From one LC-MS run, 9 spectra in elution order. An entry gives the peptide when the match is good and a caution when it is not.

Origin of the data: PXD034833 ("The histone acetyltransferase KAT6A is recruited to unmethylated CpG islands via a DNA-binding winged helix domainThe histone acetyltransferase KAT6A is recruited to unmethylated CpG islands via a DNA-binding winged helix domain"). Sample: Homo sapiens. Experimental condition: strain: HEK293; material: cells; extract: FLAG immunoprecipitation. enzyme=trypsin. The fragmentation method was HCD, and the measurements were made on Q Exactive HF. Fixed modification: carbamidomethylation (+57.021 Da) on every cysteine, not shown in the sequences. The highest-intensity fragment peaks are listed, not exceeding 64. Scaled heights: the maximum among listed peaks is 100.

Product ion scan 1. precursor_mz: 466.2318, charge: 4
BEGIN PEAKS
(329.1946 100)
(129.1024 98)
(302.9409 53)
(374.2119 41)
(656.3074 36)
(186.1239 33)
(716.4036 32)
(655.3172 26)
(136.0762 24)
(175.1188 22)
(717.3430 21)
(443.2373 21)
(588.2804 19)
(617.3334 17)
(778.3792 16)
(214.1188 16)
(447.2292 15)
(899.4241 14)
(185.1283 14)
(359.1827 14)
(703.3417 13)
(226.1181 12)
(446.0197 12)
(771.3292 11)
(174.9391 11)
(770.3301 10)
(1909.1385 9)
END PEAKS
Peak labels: 175.1188: y1 | 329.1946: y3 | 656.3074: y6 | 771.3292: y7 | 899.4241: y8 | 717.3430: y13(2+) | 588.2804: y16(3+) | 136.0762: imm(Y)
Candidate: VSNKGLNSYKDPDN(deam)PGR
Confidence: 25%
Other possibilities: none of these 75%

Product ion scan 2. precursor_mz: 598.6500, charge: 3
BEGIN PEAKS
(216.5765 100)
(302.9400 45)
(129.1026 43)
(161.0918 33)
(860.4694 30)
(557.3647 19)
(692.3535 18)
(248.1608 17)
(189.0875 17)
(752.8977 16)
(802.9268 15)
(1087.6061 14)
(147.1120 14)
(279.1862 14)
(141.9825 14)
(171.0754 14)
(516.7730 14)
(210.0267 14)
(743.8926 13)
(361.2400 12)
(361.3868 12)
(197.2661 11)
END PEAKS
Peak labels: 147.1120: y1 | 248.1608: y2 | 361.2400: y3 | 557.3647: y5 | 279.1862: y5(2+) | 860.4694: y8 | 1087.6061: y10 | 802.9268: y15(2+) | 189.0875: b2 | 129.1026: y1-H2O | 743.8926: y14-NH3(2+) | 171.0754: b2-H2O | 161.0918: a2
Candidate: TSTNSSKNLSESPVITK as its M+1 isotope
Confidence: 90%

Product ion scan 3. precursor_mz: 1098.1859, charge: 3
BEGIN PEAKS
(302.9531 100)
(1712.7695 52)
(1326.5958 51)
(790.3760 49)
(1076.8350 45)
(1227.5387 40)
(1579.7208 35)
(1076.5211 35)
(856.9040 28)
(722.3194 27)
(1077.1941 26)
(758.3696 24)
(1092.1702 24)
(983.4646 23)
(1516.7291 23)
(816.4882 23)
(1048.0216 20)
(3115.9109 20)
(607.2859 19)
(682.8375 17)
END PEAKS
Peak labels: 607.2859: y5 | 722.3194: y6 | 1579.7208: y14 | 790.3760: y14(2+) | 983.4646: b8 | 1227.5387: b10 | 1326.5958: b11 | 1712.7695: b14 | 856.9040: b14(2+) | 758.3696: y14-CH4SO(2+) | 1092.1702: parent-NH3(3+)
Candidate: ELEEQPTREDVKEEPGVQESFLDANM(ox)QK as its M+1 isotope
Confidence: 60%
Other possibilities: none of these 40%

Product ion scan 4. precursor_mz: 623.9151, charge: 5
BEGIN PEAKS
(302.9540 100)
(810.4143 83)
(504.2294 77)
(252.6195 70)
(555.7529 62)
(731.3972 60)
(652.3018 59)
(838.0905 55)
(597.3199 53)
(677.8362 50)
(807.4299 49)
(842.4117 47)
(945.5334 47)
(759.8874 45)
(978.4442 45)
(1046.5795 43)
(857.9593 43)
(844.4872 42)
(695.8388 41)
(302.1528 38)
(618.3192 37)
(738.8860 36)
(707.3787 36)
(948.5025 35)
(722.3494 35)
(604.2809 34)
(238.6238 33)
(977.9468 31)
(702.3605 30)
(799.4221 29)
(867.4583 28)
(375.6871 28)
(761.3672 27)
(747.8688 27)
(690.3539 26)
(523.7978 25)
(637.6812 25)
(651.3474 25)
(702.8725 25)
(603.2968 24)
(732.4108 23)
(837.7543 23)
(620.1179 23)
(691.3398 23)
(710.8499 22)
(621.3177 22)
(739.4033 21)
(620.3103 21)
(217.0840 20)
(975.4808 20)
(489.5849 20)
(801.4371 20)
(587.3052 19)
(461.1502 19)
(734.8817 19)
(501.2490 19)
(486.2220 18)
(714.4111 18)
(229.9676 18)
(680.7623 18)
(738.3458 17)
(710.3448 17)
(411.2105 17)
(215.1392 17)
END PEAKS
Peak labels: 618.3192: y5 | 731.3972: y6 | 844.4872: y7 | 945.5334: y8 | 1046.5795: y9 | 523.7978: y9(2+) | 702.3605: y12(2+) | 759.8874: y13(2+) | 810.4143: y14(2+) | 621.3177: y16(3+) | 837.7543: y22(3+) | 504.2294: b5 | 252.6195: b5(2+) | 603.2968: b6 | 302.1528: b6(2+) | 375.6871: b7(2+) | 411.2105: b8(2+) | 691.3398: b13(2+) | 747.8688: b14(2+) | 977.9468: b18(2+) | 652.3018: b18(3+) | 857.9593: y15-H2O(2+) | 486.2220: b5-H2O | 620.1179: parent-NH3(5+) | 215.1392: internal LT | 461.1502: internal TDED | 838.0905: y22(3+) iso1 | 978.4442: b18(2+) iso1
Candidate: HGATHVFASKESELTDEDITTILERGEK as its M+2 isotope
Confidence: 99%

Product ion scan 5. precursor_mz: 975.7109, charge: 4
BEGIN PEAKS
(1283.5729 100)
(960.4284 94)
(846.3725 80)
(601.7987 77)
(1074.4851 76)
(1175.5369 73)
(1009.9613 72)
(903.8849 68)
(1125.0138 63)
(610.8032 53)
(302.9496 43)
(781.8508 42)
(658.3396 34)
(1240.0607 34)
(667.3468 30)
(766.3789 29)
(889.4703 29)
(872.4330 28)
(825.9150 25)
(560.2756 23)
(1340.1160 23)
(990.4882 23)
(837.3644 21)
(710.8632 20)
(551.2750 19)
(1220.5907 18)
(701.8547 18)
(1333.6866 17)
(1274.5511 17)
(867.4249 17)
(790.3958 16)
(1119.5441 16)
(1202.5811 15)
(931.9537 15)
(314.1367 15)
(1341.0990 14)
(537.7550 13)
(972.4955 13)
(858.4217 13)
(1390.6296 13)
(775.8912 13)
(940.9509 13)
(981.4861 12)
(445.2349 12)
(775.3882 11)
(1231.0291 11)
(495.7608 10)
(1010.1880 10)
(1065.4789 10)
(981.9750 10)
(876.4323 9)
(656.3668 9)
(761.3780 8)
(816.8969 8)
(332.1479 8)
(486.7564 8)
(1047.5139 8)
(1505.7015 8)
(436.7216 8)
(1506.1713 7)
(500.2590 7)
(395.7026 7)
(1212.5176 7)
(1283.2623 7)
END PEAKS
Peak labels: 500.2590: y4 | 656.3668: y5 | 872.4330: y7 | 436.7216: y7(2+) | 1074.4851: y9 | 537.7550: y9(2+) | 781.8508: y13(2+) | 846.3725: y14(2+) | 903.8849: y15(2+) | 960.4284: y16(2+) | 1009.9613: y17(2+) | 1125.0138: y19(2+) | 1175.5369: y20(2+) | 1240.0607: y21(2+) | 1283.5729: y22(2+) | 1340.1160: y23(2+) | 1390.6296: y24(2+) | 1505.7015: y26(2+) | 790.3958: b7 | 395.7026: b7(2+) | 889.4703: b8 | 445.2349: b8(2+) | 495.7608: b9(2+) | 1119.5441: b10 | 560.2756: b10(2+) | 1220.5907: b11 | 610.8032: b11(2+) | 1333.6866: b12 | 667.3468: b12(2+) | 710.8632: b13(2+) | 775.3882: b14(2+) | 825.9150: b15(2+) | 876.4323: b16(2+) | 940.9509: b17(2+) | 990.4882: b18(2+) | 837.3644: y14-H2O(2+) | 1065.4789: y18-H2O(2+) | 1231.0291: y21-H2O(2+) | 1274.5511: y22-H2O(2+) | 972.4955: b9-H2O | 486.7564: b9-H2O(2+) | 551.2750: b10-H2O(2+) | 1202.5811: b11-H2O | 601.7987: b11-H2O(2+) | 658.3396: b12-H2O(2+) | 701.8547: b13-H2O(2+) | 766.3789: b14-H2O(2+) | 816.8969: b15-H2O(2+) | 867.4249: b16-H2O(2+) | 931.9537: b17-H2O(2+) | 981.4861: b18-H2O(2+) | 981.9750: b18-NH3(2+) | 314.1367: internal TET-H2O | 332.1479: internal TET | 775.8912: b14(2+) iso1
Candidate: KHHNSSVVTETISETTEVLDEPFEDSDSERPMPR as its M+1 isotope
Confidence: 98%

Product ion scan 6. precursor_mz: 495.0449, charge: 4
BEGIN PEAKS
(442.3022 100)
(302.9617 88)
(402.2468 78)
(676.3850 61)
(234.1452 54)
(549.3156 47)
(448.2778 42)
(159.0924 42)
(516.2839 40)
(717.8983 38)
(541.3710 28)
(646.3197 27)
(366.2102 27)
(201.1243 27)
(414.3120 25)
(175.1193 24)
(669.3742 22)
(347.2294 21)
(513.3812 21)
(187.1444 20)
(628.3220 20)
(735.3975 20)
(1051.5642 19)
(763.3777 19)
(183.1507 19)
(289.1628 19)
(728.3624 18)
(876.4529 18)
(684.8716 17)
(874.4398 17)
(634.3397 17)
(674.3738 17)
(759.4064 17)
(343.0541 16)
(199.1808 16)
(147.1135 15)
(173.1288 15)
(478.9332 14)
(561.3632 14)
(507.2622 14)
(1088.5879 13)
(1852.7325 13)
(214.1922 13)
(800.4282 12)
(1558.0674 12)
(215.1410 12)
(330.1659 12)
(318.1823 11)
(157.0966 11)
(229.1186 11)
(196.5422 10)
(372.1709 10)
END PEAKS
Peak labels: 147.1135: y1 | 234.1452: y2 | 347.2294: y3 | 448.2778: y4 | 561.3632: y5 | 676.3850: y6 | 1051.5642: y9 | 669.3742: y12(2+) | 717.8983: y13(2+) | 478.9332: y13(3+) | 442.3022: b4 | 541.3710: b5 | 214.1922: a2 | 330.1659: internal DLT | 646.3197: internal PSAKDF
Candidate: KITVVPSAKDFIDLTLSK as its M+2 isotope
Confidence: 99%

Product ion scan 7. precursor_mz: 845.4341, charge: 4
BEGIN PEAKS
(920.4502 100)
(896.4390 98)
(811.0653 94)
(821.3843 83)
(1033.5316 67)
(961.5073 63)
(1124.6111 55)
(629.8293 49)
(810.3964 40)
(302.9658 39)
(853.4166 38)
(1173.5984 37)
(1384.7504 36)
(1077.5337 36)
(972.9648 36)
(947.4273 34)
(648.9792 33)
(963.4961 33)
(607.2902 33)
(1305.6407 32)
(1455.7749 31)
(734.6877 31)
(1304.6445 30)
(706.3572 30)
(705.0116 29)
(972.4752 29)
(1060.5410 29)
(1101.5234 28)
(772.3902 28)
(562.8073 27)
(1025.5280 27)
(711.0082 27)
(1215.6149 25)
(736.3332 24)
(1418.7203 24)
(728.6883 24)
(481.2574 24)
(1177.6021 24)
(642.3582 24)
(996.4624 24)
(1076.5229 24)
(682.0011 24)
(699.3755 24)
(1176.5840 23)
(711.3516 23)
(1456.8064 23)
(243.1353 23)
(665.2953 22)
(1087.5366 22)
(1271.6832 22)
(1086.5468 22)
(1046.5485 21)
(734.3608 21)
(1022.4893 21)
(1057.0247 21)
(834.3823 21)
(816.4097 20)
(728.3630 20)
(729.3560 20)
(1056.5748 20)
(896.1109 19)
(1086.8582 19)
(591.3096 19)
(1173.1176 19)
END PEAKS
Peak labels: 607.2902: y5 | 706.3572: y6 | 821.3843: y7 | 920.4502: y8 | 1033.5316: y9 | 629.8293: y11(2+) | 711.3516: y12(2+) | 642.3582: b6 | 699.3755: b7 | 1025.5280: b10 | 1124.6111: b11 | 562.8073: b11(2+) | 1271.6832: b12 | 1384.7504: b13 | 1455.7749: b14 | 1060.5410: b20(2+) | 1173.1176: b22(2+) | 896.4390: y16-NH3(2+)
Candidate: DGRVTLGPTQVFLANKDSGYPQIVDVSNMQK as its M+1 isotope
Confidence: 85%
Other possibilities: none of these 15%

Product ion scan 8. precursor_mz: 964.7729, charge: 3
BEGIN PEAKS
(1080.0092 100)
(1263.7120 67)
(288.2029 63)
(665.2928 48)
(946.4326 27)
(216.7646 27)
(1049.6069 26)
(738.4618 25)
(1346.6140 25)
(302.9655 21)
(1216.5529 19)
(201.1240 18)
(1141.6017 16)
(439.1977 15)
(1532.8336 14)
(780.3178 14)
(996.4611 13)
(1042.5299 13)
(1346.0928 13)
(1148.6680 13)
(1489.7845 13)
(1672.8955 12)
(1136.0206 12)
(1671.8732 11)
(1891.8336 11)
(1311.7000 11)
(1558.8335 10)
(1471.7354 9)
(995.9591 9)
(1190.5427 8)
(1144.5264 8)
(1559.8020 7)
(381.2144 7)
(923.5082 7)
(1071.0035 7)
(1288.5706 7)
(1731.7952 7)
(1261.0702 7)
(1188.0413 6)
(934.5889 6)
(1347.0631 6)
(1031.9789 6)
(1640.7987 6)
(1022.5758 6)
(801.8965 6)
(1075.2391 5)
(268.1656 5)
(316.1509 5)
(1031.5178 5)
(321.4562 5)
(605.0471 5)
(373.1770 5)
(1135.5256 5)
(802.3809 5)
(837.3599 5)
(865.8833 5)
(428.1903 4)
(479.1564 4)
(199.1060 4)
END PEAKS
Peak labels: 381.2144: y3 | 1042.5299: y9 | 1141.6017: y10 | 1311.7000: y12 | 1471.7354: y13 | 801.8965: y14(2+) | 1731.7952: y15 | 1891.8336: y16 | 946.4326: y16(2+) | 995.9591: y17(2+) | 1080.0092: y19(2+) | 1144.5264: y20(2+) | 1188.0413: y21(2+) | 1216.5529: y22(2+) | 1288.5706: y24(2+) | 1346.0928: y25(2+) | 201.1240: b2 | 316.1509: b3 | 373.1770: b4 | 1071.0035: y19-H2O(2+) | 1135.5256: y20-H2O(2+) | 1136.0206: y20-NH3(2+) | 268.1656: internal PAV | 996.4611: y17(2+) iso1
Candidate: SLDGSGSEPAVCEMCGIVGTREAFFSK as its M+1 isotope
Confidence: 99%

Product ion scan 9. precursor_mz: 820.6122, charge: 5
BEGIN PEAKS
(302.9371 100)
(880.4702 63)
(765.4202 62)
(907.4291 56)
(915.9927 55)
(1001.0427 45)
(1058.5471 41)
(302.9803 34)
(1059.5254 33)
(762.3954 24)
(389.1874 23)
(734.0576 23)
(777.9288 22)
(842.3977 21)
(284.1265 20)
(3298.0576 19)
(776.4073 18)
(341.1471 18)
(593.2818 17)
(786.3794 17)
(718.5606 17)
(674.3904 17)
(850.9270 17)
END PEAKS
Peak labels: 765.4202: y13(2+) | 880.4702: y15(2+) | 915.9927: y16(2+) | 1001.0427: y18(2+) | 1058.5471: y19(2+) | 786.3794: b15(2+) | 907.4291: b18(2+) | 284.1265: internal PAD | 341.1471: internal PADG
Candidate: RPEAAKEEAAWASSSAGNPADGLATEPESVFALDVLRQR as its M+2 isotope
Confidence: 60%
Other possibilities: none of these 40%